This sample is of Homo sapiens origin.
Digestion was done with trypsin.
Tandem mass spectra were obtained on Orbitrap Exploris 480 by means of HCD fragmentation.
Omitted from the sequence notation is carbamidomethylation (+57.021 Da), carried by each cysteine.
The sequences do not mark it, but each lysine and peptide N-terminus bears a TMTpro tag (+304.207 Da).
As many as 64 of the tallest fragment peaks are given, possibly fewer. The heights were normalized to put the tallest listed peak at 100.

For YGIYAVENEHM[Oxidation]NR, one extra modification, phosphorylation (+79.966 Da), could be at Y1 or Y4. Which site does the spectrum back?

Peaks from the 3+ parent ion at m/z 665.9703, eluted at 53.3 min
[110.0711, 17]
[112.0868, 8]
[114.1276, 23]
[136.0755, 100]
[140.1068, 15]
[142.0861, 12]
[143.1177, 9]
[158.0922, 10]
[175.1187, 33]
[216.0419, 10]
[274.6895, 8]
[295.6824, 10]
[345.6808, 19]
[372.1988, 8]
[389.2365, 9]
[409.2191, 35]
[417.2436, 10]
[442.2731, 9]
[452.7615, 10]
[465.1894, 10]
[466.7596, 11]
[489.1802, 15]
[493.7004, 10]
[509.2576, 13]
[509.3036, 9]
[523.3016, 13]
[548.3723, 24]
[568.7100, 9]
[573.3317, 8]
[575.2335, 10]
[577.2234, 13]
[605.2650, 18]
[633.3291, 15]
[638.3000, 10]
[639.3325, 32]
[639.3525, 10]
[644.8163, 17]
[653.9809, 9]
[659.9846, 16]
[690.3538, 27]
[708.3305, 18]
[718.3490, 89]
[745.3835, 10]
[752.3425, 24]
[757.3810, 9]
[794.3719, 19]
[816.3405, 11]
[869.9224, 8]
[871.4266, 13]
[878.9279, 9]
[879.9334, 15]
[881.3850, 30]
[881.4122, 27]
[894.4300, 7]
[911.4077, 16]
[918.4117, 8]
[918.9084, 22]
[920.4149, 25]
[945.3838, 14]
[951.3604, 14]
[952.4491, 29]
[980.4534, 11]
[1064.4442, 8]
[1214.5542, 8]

Y1 bears the modification, and the peptide is Y[Phospho]GIYAVENEHM[Oxidation]NR. b2 at 605.2650 and b3 at 718.3490 can be explained by Y1 but not by Y4.

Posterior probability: 99%
Identified fragments: 136.08 Y immonium; 718.35 b3; 175.12 y1; 881.39 y7-CH4SO; 952.45 b5; 881.41 b4; 690.35 a3; 752.34 y6-CH4SO; 605.27 b2; 110.07 H immonium; 945.38 y7; 509.26 y4-CH4SO; 980.45 y8-CH4SO; 816.34 y6; 216.04 Y(ph) immonium; 158.09 y1-NH3; 638.30 y5-CH4SO; 112.09 R-NH3 immonium; 372.20 y3-CH4SO; 1214.55 y10-CH4SO